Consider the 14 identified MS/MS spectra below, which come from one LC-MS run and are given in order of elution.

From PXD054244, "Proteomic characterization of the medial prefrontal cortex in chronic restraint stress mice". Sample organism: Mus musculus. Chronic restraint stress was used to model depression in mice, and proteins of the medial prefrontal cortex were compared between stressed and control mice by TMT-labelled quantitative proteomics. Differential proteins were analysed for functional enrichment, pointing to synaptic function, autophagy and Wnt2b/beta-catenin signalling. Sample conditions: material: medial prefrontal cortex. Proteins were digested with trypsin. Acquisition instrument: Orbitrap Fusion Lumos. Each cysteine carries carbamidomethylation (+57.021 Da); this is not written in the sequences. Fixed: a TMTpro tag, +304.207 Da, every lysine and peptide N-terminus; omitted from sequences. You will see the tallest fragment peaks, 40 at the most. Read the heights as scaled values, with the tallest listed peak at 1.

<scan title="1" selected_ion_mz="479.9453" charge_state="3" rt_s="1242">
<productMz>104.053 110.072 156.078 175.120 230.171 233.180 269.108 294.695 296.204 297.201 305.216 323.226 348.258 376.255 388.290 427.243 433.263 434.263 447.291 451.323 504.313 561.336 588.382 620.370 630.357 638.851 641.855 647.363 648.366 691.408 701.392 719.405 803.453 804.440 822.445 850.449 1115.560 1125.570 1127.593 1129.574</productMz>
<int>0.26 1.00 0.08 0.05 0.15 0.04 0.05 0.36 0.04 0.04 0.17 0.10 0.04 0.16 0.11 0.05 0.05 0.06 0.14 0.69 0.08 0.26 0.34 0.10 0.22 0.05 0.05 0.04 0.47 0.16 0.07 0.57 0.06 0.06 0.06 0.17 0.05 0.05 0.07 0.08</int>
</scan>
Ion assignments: 104.053 -> imm. M; 110.072 -> imm. H; 269.108 -> internal MH; 294.695 -> y2²⁺; 305.216 -> tag ion; 348.258 -> a1; 376.255 -> b1; 447.291 -> b2; 451.323 -> y1; 504.313 -> b3; 561.336 -> b4; 588.382 -> y2; 620.370 -> a5; 630.357 -> b5-H2O; 648.366 -> b5; 691.408 -> a6; 701.392 -> b6-H2O; 719.405 -> b6; 850.449 -> b7
Candidates, best first:
1. AAGGSAMHK	near certain
Protein: MKIAA1232 protein (Dlg3, Q80TH1)

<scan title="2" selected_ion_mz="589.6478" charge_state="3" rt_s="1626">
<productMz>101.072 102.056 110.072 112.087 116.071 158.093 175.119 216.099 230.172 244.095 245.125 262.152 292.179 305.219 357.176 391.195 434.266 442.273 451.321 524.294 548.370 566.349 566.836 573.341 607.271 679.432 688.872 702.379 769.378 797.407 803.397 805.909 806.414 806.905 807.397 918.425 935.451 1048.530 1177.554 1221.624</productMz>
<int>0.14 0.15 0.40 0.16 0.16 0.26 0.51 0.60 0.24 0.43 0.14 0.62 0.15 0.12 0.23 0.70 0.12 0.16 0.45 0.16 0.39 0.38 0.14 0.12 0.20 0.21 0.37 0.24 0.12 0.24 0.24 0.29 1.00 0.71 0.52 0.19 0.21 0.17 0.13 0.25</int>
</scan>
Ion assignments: 101.072 -> imm. Q; 102.056 -> imm. E; 112.087 -> imm. R-NH3; 158.093 -> y1-NH3; 175.119 -> y1; 245.125 -> y2-NH3; 262.152 -> y2; 391.195 -> y3; 524.294 -> b6²⁺; 573.341 -> b2-NH3; 607.271 -> y5; 688.872 -> b9²⁺; 702.379 -> b3-NH3; 918.425 -> y8-NH3; 935.451 -> y8; 1048.530 -> y9
Candidates, best first:
1. EREIQSITDESR	near certain
Protein: Solute carrier family 12 member 5 (Slc12a5, Q91V14)

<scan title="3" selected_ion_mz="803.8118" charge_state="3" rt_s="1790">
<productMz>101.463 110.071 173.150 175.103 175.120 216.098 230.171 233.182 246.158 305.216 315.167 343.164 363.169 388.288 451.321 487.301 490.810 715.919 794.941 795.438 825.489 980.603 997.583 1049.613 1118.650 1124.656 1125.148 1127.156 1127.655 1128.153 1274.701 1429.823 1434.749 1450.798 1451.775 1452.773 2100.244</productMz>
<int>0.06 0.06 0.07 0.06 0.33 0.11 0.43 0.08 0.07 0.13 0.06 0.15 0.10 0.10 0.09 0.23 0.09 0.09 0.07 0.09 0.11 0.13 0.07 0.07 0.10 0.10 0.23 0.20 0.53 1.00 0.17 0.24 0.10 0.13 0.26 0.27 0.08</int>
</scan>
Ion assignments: 175.120 -> y1; 246.158 -> y2; 305.216 -> tag ion; 487.301 -> y4; 490.810 -> b3²⁺; 980.603 -> b3; 1429.823 -> y9
Candidates, best first:
1. KQDAFYKEQLAR	very likely
Protein: MICOS complex subunit Mic19 (Chchd3, Q9CRB9)

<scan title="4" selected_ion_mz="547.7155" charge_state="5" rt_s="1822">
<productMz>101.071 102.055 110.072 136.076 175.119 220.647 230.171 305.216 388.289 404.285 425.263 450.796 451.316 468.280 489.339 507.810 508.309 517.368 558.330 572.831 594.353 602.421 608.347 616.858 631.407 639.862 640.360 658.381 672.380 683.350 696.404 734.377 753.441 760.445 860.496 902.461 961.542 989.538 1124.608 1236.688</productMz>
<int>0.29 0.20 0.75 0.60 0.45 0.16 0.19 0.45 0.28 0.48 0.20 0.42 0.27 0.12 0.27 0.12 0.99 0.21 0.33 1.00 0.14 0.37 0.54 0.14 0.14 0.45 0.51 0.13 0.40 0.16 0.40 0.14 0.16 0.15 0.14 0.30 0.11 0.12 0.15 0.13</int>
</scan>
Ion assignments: 101.071 -> imm. Q; 102.055 -> imm. E; 110.072 -> imm. H; 136.076 -> imm. Y; 175.119 -> y1; 305.216 -> tag ion; 425.263 -> y3; 450.796 -> b2²⁺; 468.280 -> b1; 508.309 -> b3²⁺; 558.330 -> y6²⁺; 572.831 -> b4²⁺; 608.347 -> b5²⁺; 639.862 -> y7²⁺; 640.360 -> y7²⁺ M+1; 672.380 -> b6²⁺; 683.350 -> y5; 696.404 -> y8²⁺
Candidates, best first:
1. YKDEAQLYKEEHLR	near certain
Protein: Exocyst complex component 3 (Exoc3, Q6KAR6)

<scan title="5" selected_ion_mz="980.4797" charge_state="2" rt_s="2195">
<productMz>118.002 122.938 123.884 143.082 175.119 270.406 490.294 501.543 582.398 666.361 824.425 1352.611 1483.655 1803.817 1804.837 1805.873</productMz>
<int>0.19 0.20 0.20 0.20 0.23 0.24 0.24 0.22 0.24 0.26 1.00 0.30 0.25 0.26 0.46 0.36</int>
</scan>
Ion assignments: 175.119 -> y1; 666.361 -> y5; 824.425 -> y7; 1352.611 -> y11; 1483.655 -> y12
Candidates, best first:
1. ATMYSYDSASIQYR	very likely
Protein: Gamma-aminobutyric acid receptor subunit beta-1 (Gabrb1, P50571)

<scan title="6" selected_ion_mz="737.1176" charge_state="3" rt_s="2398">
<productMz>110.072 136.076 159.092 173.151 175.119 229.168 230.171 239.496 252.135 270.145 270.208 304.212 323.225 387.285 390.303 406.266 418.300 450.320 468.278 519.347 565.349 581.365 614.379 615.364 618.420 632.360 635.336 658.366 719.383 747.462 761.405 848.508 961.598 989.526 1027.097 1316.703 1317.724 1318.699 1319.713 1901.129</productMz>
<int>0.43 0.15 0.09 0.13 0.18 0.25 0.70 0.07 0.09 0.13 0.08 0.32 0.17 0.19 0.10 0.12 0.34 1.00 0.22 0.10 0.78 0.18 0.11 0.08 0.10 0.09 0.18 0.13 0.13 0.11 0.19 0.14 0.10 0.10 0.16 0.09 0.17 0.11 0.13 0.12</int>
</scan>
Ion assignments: 136.076 -> imm. Y; 390.303 -> a1; 418.300 -> b1; 519.347 -> b2; 581.365 -> y4²⁺; 614.379 -> y2; 618.420 -> b3; 747.462 -> b4; 848.508 -> b5; 961.598 -> b6
Candidates, best first:
1. ITVETLSDKYK	near certain
Protein: Leucine-rich repeat neuronal protein 1 (Lrrn1, Q61809)

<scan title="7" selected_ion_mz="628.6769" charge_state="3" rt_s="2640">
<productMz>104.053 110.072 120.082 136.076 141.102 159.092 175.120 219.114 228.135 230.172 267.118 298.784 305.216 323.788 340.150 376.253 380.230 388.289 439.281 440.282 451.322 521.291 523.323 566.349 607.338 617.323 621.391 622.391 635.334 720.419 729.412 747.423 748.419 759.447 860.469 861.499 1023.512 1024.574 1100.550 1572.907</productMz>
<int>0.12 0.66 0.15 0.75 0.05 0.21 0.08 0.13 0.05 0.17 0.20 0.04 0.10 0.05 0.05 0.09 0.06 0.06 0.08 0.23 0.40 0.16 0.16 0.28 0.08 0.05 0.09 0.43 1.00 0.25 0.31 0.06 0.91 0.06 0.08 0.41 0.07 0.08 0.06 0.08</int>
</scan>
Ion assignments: 104.053 -> imm. M; 136.076 -> imm. Y; 228.135 -> internal NL; 305.216 -> tag ion; 451.322 -> y1; 521.291 -> b2; 566.349 -> y2; 607.338 -> a3; 617.323 -> b3-H2O; 635.334 -> b3; 720.419 -> a4; 729.412 -> y3; 748.419 -> b4; 861.499 -> b5; 1023.512 -> y5; 1024.574 -> b6
Candidates, best first:
1. SENLIYMYDK	near certain
Protein: Transforming growth factor-beta receptor-associated protein 1 (Tgfbrap1, Q3UR70)

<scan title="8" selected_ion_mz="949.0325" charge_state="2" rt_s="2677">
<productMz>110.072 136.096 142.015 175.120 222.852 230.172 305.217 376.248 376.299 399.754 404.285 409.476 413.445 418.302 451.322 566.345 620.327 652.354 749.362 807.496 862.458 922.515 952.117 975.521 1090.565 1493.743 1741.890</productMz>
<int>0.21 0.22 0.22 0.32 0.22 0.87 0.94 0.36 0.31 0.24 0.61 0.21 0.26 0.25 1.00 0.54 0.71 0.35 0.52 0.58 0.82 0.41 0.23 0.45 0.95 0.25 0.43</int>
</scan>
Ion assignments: 305.217 -> tag ion; 376.248 -> b1; 451.322 -> y1; 566.345 -> y2; 620.327 -> b3; 749.362 -> b4; 807.496 -> y4; 862.458 -> b5; 922.515 -> y5; 975.521 -> b6; 1090.565 -> b7
Candidates, best first:
1. AEDELLDLQDK	near certain
Protein: Leucine zipper protein 1 (Luzp1, Q8R4U7)

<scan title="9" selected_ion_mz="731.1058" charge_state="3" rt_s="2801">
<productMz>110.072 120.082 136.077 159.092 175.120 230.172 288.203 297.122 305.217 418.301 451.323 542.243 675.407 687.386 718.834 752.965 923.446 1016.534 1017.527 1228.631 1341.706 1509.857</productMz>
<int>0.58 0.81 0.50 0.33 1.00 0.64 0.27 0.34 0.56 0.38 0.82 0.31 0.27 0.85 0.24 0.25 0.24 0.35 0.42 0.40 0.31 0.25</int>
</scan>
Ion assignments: 175.120 -> y1; 305.217 -> tag ion; 418.301 -> b1; 687.386 -> y6; 752.965 -> b8²⁺; 1016.534 -> y9; 1228.631 -> y11; 1341.706 -> y12
Candidates, best first:
1. IKIPDLTDVNAIDR	very likely
Protein: Gamma-aminobutyric acid receptor subunit beta-3 (Gabrb3, P63080)

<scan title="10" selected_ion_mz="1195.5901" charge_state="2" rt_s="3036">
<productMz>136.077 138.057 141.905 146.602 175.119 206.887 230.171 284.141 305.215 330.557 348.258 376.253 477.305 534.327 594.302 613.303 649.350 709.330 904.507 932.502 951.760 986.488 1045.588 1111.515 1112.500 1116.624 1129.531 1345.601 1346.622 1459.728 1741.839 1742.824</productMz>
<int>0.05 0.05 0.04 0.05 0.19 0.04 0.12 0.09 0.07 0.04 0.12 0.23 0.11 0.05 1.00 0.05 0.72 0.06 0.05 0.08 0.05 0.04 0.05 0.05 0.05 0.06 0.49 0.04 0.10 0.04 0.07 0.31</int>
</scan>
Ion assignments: 136.077 -> imm. Y; 175.119 -> y1; 284.141 -> internal PW; 305.215 -> tag ion; 348.258 -> a1; 376.253 -> b1; 477.305 -> b2; 534.327 -> b3; 594.302 -> y6; 613.303 -> internal PWLTD; 649.350 -> b4; 709.330 -> y7; 1111.515 -> y11-H2O; 1112.500 -> y11-NH3; 1129.531 -> y11; 1345.601 -> y13; 1741.839 -> y16
Candidates, best first:
1. ATGDPWLTDGSYLDGSGFAR	very likely

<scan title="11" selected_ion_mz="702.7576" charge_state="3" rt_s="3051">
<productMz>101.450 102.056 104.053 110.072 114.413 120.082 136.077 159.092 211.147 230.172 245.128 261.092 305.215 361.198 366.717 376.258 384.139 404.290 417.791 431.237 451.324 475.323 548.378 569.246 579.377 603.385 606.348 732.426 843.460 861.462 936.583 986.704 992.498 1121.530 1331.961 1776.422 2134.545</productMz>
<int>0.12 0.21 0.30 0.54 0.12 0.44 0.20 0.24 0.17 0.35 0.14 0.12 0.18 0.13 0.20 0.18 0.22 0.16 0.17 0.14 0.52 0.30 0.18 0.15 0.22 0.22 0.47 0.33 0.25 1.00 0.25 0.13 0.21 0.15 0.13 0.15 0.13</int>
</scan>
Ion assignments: 102.056 -> imm. E; 120.082 -> imm. F; 305.215 -> tag ion; 376.258 -> b1; 451.324 -> y1; 579.377 -> y2; 606.348 -> b3; 843.460 -> b6-H2O; 861.462 -> b6; 936.583 -> y5
Candidates, best first:
1. ATEPASPLVPFLQK	very likely
Protein: Sorting nexin-14 (Snx14, Q8BHY8)

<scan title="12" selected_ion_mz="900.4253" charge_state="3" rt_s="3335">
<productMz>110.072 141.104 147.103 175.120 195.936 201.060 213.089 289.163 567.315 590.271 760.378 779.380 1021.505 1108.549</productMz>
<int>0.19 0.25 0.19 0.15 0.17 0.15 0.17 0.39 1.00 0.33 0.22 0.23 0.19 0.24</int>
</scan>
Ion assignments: 175.120 -> y1; 213.089 -> internal DP; 289.163 -> y2; 567.315 -> b2; 590.271 -> y4; 760.378 -> y6; 1021.505 -> y8
Candidates, best first:
1. FDPDGSGQPATWDNFGIWDNR	very likely
Protein: Protein phosphatase Mn(2+)-dependent 1K (Ppm1k, Q8BXN7)

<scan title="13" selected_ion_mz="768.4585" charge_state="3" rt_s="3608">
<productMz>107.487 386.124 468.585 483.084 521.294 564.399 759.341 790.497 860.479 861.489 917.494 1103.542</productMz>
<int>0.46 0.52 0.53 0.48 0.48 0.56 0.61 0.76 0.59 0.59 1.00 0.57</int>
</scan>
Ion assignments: 521.294 -> b2; 564.399 -> y2; 790.497 -> y4; 860.479 -> b5; 861.489 -> b5 M+1; 917.494 -> b6
Candidates, best first:
1. DTPLEGLEQLLPELK	very likely
Protein: Transmembrane protein 143 (Tmem143, Q8VD26)

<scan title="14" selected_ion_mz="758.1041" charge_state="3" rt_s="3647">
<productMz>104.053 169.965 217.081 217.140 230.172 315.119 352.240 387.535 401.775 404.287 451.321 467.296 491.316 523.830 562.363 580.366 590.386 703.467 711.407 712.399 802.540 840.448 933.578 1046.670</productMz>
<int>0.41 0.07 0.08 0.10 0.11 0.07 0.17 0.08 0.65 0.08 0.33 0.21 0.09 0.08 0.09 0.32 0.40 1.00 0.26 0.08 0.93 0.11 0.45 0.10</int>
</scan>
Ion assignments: 104.053 -> imm. M; 217.081 -> internal SE; 404.287 -> b1; 451.321 -> y1; 491.316 -> b2; 580.366 -> y2; 590.386 -> b3; 703.467 -> b4; 711.407 -> y3; 802.540 -> b5; 840.448 -> y4; 933.578 -> b6; 1046.670 -> b7
Candidates, best first:
1. VSVIVMLVSEAEMEK	near certain
Protein: Tyrosine-protein phosphatase non-receptor type 23 (Ptpn23, Q6PB44)